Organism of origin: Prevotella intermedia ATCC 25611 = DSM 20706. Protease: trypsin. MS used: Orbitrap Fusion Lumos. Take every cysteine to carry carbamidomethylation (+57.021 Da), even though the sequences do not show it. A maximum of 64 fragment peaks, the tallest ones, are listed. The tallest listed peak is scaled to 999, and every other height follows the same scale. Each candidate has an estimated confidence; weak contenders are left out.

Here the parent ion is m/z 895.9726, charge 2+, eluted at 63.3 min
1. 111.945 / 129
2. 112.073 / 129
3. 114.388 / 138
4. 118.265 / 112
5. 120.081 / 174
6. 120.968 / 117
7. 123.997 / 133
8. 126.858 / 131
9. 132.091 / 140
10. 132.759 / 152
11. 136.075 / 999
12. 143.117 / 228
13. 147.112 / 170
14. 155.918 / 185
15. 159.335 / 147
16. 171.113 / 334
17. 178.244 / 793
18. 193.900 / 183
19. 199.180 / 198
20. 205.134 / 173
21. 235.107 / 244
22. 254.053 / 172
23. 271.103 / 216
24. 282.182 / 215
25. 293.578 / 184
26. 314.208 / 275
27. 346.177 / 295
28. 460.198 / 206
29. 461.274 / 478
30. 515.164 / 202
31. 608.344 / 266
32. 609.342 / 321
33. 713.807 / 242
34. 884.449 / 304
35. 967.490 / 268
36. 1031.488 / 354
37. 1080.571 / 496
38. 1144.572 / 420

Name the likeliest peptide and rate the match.
VAYSLLIM(+15.99)EFFSNLK (99%)

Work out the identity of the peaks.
[(120.081, "immonium F"), (136.075, "immonium Y"), (143.117, "a2"), (147.112, "y1"), (171.113, "b2"), (314.208, "int. SLL"), (461.274, "y4"), (608.344, "y5"), (884.449, "y7"), (967.490, "y8-CH4SO"), (1031.488, "y8"), (1080.571, "y9-CH4SO"), (1144.572, "y9")]

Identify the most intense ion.
That's immonium Y at m/z 136.075, in other words the immonium ion of tyrosine.

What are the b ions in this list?
b2.